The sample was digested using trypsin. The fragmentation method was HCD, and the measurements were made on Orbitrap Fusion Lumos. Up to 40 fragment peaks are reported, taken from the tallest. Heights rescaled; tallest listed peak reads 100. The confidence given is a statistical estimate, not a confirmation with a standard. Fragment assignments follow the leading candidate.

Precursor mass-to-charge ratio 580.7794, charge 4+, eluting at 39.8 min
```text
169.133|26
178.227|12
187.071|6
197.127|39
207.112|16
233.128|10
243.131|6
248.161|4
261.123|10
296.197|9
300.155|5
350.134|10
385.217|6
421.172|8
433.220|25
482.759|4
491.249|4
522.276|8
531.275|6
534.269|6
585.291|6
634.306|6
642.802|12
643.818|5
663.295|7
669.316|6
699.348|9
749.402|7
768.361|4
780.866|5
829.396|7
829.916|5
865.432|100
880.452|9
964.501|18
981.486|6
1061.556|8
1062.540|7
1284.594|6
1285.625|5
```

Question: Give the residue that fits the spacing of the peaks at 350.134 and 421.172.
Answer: Difference 71.038, in line with alanine (A) (residue mass 71.037).

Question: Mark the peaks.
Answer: 248.161 -> y2 +TK; 385.217 -> y3 +H; 522.276 -> y4 +H; 749.402 -> y6 +NI; 880.452 -> y7 +M; 981.486 -> y8 +T; 491.249 -> y8++; 585.291 -> y10++ +ST; 1284.594 -> y11 +D; 642.802 -> y11++; 699.348 -> y12++ +I; 780.866 -> y13++ +Y; 829.396 -> y14++ +P; 350.134 -> b3 +AYD; 421.172 -> b4 +A; 663.295 -> b6 +LE; 207.112 -> a2; 300.155 -> int DAL

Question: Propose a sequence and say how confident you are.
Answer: AYDALEPYIDSTTMNIHHTK
Reliability: confident

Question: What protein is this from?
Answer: Uncharacterized protein (I4F81_000865, A0ACC3BJX5, Pyropia yezoensis), residues 11 to 30 (not unique: other genes encoding it, 3).

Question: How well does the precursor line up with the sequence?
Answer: The calculated m/z equals 580.7783; accordingly, the error equals +1.9 ppm.

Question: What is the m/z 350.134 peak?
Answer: Peak m/z 350.134 -> b3: the first 3 residues (AYD), charge 1+.